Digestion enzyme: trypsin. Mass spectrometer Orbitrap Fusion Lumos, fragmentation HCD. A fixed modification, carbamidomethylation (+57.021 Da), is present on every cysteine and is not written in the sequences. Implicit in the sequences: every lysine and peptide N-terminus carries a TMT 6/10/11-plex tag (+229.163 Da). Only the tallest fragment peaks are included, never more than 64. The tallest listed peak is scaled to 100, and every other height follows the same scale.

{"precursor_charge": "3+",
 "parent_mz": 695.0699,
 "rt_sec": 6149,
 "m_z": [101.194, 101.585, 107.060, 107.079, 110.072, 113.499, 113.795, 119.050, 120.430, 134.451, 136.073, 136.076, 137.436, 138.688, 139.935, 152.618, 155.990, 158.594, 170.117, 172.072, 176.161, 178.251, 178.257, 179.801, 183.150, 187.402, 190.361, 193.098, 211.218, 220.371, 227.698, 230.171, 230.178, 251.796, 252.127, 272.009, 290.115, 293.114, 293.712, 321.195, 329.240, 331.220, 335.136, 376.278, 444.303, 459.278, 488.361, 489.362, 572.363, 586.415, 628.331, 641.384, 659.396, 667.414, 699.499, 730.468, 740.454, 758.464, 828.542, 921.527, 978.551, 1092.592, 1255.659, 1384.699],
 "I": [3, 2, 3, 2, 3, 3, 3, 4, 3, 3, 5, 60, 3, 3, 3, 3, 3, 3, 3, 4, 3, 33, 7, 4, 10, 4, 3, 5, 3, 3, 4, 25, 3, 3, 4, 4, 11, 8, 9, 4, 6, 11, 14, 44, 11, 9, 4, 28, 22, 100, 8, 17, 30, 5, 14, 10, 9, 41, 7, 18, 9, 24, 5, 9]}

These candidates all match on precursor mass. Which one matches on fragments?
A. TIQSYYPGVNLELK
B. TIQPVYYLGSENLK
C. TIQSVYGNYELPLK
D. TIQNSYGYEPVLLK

C

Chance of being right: 99%
Interpreted peaks: 136.08 immonium Y; 172.07 int GN; 230.17 cleaved tag; 293.11 int YE; 293.71 y3++; 331.22 b1; 335.14 int YGN; 376.28 y1; 444.30 b2; 489.36 y2; 572.36 b3; 586.42 y3; 641.38 b4-H2O; 659.40 b4; 699.50 y4; 730.47 a5; 740.45 b5-H2O; 758.46 b5; 828.54 y5; 921.53 b6; 978.55 b7; 1092.59 b8; 1255.66 b9; 1384.70 b10